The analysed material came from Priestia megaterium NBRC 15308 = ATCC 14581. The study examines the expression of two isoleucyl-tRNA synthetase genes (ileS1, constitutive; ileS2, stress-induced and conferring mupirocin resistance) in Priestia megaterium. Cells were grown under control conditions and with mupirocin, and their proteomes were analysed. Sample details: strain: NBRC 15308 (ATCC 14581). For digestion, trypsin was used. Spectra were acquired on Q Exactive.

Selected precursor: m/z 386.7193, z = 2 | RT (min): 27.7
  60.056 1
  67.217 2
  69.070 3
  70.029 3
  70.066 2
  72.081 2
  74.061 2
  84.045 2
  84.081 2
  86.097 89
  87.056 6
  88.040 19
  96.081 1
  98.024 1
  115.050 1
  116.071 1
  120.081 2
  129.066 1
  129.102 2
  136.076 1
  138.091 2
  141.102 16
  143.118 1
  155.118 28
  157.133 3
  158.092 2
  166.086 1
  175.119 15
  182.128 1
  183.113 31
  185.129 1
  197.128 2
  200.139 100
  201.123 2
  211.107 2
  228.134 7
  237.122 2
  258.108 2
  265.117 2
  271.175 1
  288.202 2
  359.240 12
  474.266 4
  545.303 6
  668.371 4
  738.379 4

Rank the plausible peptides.
NIADAIR (confidence 0.99)

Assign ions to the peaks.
{"86.097": "immonium L/I", "87.056": "a1", "88.040": "immonium D", "157.133": "int IA-CO", "158.092": "y1-NH3", "175.119": "y1", "185.129": "int IA", "200.139": "a2", "211.107": "b2-NH3", "228.134": "b2", "258.108": "int ADA", "271.175": "a3", "288.202": "y2", "359.240": "y3", "474.266": "y4", "545.303": "y5"}

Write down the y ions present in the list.
y1, y2, y3, y4 and y5.

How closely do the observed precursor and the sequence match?
Referenced to the computed m/z of 386.7192, the error is +0.2 ppm.